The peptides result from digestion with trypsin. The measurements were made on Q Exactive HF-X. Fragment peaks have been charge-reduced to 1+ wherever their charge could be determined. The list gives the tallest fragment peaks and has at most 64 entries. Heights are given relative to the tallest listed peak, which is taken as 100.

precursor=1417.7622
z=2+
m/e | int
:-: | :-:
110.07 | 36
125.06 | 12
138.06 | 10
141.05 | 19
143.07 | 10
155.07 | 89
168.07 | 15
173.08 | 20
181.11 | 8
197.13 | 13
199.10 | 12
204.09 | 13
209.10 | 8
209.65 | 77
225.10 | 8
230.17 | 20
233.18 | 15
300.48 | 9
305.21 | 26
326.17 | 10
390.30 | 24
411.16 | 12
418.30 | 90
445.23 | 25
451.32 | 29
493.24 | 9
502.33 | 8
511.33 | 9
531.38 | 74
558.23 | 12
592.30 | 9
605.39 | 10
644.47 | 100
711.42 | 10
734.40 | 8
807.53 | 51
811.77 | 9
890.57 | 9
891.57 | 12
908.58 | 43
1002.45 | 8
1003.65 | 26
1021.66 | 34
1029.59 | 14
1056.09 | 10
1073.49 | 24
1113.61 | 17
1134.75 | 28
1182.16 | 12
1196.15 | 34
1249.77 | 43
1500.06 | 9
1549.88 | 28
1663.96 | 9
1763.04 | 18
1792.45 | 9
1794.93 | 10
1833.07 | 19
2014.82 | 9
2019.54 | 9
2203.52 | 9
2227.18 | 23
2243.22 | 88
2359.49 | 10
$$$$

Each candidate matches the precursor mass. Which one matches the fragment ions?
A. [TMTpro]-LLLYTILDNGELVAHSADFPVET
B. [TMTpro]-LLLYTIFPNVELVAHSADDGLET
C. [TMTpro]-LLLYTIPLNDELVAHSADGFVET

A, i.e. [TMTpro]-LLLYTILDNGELVAHSADFPVET.

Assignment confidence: 0.99
Peak identities: 110.07: imm. H, 181.11: AH-CO internal, 197.13: PV internal, 209.10: AH internal, 225.10: HS internal, 305.21: cleaved tag, 326.17: PVE internal, 390.30: a1+, 411.16: HSAD internal, 418.30: b1+, 445.23: y4+, 531.38: b2+, 592.30: y5+, 644.47: b3+, 807.53: b4+, 890.57: b5-H2O+, 908.58: b5+, 1002.45: y9+, 1003.65: b6-H2O+, 1021.66: b6+, 1056.09: b17-NH3++, 1073.49: y10+, 1113.61: b18-NH3++, 1134.75: b7+, 1249.77: b8+, 1549.88: b11+, 1833.07: b14+, 2243.22: b18+